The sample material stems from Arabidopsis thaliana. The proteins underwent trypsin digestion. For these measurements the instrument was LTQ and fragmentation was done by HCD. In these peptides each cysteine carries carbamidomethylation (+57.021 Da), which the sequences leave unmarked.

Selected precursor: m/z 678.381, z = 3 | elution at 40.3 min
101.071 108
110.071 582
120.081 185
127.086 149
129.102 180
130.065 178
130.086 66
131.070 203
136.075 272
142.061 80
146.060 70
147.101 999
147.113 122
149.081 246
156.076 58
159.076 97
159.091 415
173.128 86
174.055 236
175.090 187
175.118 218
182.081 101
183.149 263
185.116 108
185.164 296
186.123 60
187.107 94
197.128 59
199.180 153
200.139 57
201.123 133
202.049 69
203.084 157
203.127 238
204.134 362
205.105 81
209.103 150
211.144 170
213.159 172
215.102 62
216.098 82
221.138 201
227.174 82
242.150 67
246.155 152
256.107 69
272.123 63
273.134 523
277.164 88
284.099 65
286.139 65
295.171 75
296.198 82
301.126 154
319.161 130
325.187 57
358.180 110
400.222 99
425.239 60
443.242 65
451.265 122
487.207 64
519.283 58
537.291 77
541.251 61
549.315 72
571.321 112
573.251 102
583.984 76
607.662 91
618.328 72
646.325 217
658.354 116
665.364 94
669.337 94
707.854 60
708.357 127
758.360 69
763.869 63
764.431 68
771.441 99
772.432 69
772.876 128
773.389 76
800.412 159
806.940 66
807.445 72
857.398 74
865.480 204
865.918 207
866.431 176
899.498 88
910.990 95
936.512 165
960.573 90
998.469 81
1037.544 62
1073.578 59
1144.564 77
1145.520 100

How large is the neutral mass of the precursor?
2032.121 Da [(m/z − 1.00728) × 3].

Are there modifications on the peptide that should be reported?
None to report.

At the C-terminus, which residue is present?
R, that is, arginine.

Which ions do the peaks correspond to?
175.118 is y1, 451.265 is y3, 665.364 is y5, 764.431 is y6, 865.480 is y7, 936.512 is y8, 1073.578 is y9, 537.291 is y9^2, 806.940 is y14^2, 583.984 is y15^3, 910.990 is y16^2, 607.662 is y16^3, 213.159 is b2, 960.573 is b9, 549.315 is b10^2, 646.325 is b6-NH3, 185.164 is a2, 101.071 is imm. Q, 110.071 is imm. H, 136.075 is imm. Y, 807.445 is y14^2 13C

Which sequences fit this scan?
IVAHNQLLAHATVVDLYR (near certain, 99%)